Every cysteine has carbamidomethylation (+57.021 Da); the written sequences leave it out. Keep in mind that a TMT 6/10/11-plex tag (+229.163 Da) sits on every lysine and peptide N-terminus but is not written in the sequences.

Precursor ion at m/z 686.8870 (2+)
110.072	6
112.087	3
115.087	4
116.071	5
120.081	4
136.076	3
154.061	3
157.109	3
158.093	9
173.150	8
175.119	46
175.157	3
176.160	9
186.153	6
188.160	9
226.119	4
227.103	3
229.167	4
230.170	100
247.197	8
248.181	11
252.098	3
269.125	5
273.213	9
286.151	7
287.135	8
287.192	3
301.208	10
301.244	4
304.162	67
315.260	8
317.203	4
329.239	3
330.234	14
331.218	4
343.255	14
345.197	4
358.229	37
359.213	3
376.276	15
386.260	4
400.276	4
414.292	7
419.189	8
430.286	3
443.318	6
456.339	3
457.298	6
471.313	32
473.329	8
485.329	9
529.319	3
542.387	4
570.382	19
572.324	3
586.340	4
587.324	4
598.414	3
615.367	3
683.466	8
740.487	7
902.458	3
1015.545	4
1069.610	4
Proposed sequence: QLVLGVDDER
Confidence in the match: secure
PTMs: only the fixed ones
Theoretical neutral mass: 1371.7561 Da
Error: +2.4 ppm
Backbone bonds with an ion: 8 of 9
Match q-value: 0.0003
Order not fixed by the main ion series: V6-D7
Annotated peaks: imm. R-NH3 (112.087), y1-H2O (157.109), y1-NH3 (158.093), y1 (175.119), intact tag (230.170), y2-H2O (286.151), y2-NH3 (287.135), y2 (304.162), a1 (330.234), b1 (358.229), y3 (419.189), a2 (443.318), b2 (471.313), a3 (542.387), b3 (570.382), b4 (683.466), b5 (740.487), y8 (902.458), y9 (1015.545), b8 (1069.610)

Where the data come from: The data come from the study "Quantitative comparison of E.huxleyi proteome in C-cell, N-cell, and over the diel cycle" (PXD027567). The sample is from Emiliania huxleyi. Digestion protease: trypsin. The spectra come from Q Exactive HF, and fragmentation was by HCD.